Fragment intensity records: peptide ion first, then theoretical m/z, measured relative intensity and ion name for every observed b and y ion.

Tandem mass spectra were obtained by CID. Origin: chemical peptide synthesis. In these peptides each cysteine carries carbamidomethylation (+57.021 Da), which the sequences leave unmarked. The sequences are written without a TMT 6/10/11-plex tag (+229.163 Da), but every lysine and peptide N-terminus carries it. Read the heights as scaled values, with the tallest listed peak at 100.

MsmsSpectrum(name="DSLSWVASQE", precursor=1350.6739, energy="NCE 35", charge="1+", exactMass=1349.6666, mass=np.array([432.23, 545.31, 632.35, 818.42, 917.49, 919.45, 988.53, 1006.48, 1075.56, 1203.62]), RelativeIntensity=np.array([7, 15, 29, 57, 100, 2, 77, 2, 31, 40]), ion=["b2", "b3", "b4", "b5", "b6", "y8", "b7", "y9", "b8", "b9"])

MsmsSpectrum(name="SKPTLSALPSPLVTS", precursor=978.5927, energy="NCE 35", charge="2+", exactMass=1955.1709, mass=np.array([516.30, 572.36, 603.33, 628.90, 674.46, 677.43, 700.39, 720.94, 769.47, 771.51, 813.47, 820.50, 826.01, 872.56, 875.55, 884.51, 926.07, 985.64, 1072.68, 1084.62, 1143.71, 1185.67, 1256.80, 1282.73, 1353.85, 1440.88]), RelativeIntensity=np.array([11, 14, 4, 42, 9, 8, 32, 35, 2, 3, 13, 12, 51, 5, 100, 19, 41, 4, 4, 3, 16, 2, 83, 3, 2, 16]), ion=["y5", "b7²⁺", "y6", "b8²⁺", "b2", "b9²⁺", "y7", "b10²⁺", "b11²⁺", "b3", "y8", "y14²⁺", "b12²⁺", "b4", "b13²⁺", "y9", "b14²⁺", "b5", "b6", "y11", "b7", "y12", "b8", "y13", "b9", "b10"])

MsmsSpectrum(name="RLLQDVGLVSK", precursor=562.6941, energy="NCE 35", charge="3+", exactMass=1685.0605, mass=np.array([370.75, 376.28, 428.27, 463.31, 477.80, 506.31, 612.44, 655.90, 675.46, 732.48, 831.55, 855.52, 946.58, 954.59, 1011.61, 1124.70]), RelativeIntensity=np.array([3, 13, 100, 43, 14, 37, 32, 7, 4, 14, 22, 3, 1, 2, 6, 3]), ion=["b4²⁺", "y1", "b5²⁺", "y2", "b6²⁺", "b7²⁺", "b3", "b10²⁺", "y4", "y5", "y6", "b5", "y7", "b6", "b7", "b8"])

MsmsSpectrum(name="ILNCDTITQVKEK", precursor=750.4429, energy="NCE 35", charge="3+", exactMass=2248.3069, mass=np.array([343.25, 376.28, 431.79, 456.34, 481.33, 505.32, 545.36, 570.38, 595.88, 652.42, 702.94, 730.41, 760.46, 840.47, 845.44, 862.58, 873.01, 897.50, 937.53, 946.49, 954.04, 961.64, 1059.57, 1089.70, 1160.62, 1190.75, 1288.68, 1387.75, 1404.88]), RelativeIntensity=np.array([40, 60, 15, 17, 15, 25, 12, 19, 48, 12, 100, 15, 10, 8, 56, 21, 33, 62, 56, 38, 90, 10, 10, 6, 8, 6, 4, 4, 2]), ion=["b1", "y1", "y3²⁺", "b2", "y4²⁺", "y2", "y5²⁺", "b3", "y6²⁺", "y7²⁺", "y8²⁺", "b4", "y9²⁺", "y10²⁺", "b5", "y3", "b11²⁺", "y11²⁺", "b12²⁺", "b6", "y12²⁺", "y4", "b7", "y5", "b8", "y6", "b9", "b10", "y8"])

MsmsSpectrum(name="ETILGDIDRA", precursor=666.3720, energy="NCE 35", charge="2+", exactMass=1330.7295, mass=np.array([246.16, 359.21, 361.18, 460.26, 474.27, 573.34, 589.29, 621.85, 646.32, 686.43, 743.45, 759.40, 858.48, 872.48, 971.56, 973.53, 1086.59]), RelativeIntensity=np.array([26, 13, 2, 9, 73, 20, 2, 30, 11, 19, 5, 11, 100, 7, 10, 15, 43]), ion=["y2", "b1", "y3", "b2", "y4", "b3", "y5", "b9²⁺", "y6", "b4", "b5", "y7", "b6", "y8", "b7", "y9", "b8"])

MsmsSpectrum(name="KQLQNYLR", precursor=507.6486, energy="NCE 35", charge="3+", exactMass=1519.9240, mass=np.array([175.12, 288.20, 294.22, 358.25, 414.79, 451.27, 478.82, 535.84, 565.31, 587.43, 617.37, 673.91, 693.37, 715.49, 806.45, 828.57, 934.51]), RelativeIntensity=np.array([13, 1, 7, 19, 16, 2, 21, 80, 6, 2, 100, 70, 8, 1, 5, 1, 6]), ion=["y1", "y2", "b1²⁺", "b2²⁺", "b3²⁺", "y3", "b4²⁺", "b5²⁺", "y4", "b1", "b6²⁺", "b7²⁺", "y5", "b2", "y6", "b3", "y7"])

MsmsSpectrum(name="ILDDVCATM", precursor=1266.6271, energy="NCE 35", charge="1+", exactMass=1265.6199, mass=np.array([456.34, 571.37, 686.39, 785.46, 924.38, 945.49, 1016.53, 1117.58]), RelativeIntensity=np.array([8, 43, 100, 52, 4, 55, 66, 57]), ion=["b2", "b3", "b4", "b5", "y8", "b6", "b7", "b8"])

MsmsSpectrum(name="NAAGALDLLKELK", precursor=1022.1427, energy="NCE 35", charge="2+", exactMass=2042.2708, mass=np.array([344.21, 376.28, 415.25, 486.29, 489.36, 543.31, 601.42, 614.35, 618.40, 658.93, 713.45, 715.47, 727.43, 750.99, 777.97, 779.50, 815.02, 834.51, 842.46, 850.54, 955.54, 975.66, 1068.63, 1088.74, 1201.83, 1316.86, 1425.88, 1429.94, 1500.98, 1554.93, 1558.00, 1629.04, 1668.01, 1700.07]), RelativeIntensity=np.array([12, 21, 20, 21, 19, 18, 42, 25, 16, 5, 15, 3, 20, 3, 25, 11, 10, 26, 99, 16, 18, 33, 20, 22, 100, 32, 19, 24, 7, 28, 27, 15, 26, 11]), ion=["b1", "y1", "b2", "b3", "y2", "b4", "y6²⁺", "b5", "y3", "y7²⁺", "b10²⁺", "y8²⁺", "b6", "y9²⁺", "b11²⁺", "y10²⁺", "y11²⁺", "b12²⁺", "b7", "y12²⁺", "b8", "y4", "b9", "y5", "y6", "y7", "b10", "y8", "y9", "b11", "y10", "y11", "b12", "y12"])

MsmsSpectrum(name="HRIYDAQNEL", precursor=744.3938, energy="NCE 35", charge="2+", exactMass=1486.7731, mass=np.array([367.23, 375.19, 457.76, 493.27, 503.25, 523.33, 557.30, 574.28, 614.33, 636.41, 678.85, 689.31, 799.48, 852.37, 914.50, 965.46, 985.54, 1113.60, 1121.56, 1227.64]), RelativeIntensity=np.array([5, 4, 59, 7, 1, 6, 21, 6, 34, 5, 100, 1, 9, 1, 55, 1, 8, 12, 6, 3]), ion=["b1", "y3", "b5²⁺", "b6²⁺", "y4", "b2", "b7²⁺", "y5", "b8²⁺", "b3", "b9²⁺", "y6", "b4", "y7", "b5", "y8", "b6", "b7", "y9", "b8"])

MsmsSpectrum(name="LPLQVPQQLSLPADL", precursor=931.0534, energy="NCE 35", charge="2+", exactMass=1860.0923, mass=np.array([343.25, 415.22, 528.30, 615.33, 681.45, 728.42, 780.52, 856.48, 1081.59, 1133.69, 1246.77, 1333.80, 1446.89, 1518.85]), RelativeIntensity=np.array([33, 100, 78, 85, 7, 7, 48, 11, 37, 4, 15, 7, 96, 4]), ion=["b1", "y4", "y5", "y6", "b4", "y7", "b5", "y8", "y10", "b8", "b9", "b10", "b11", "y14"])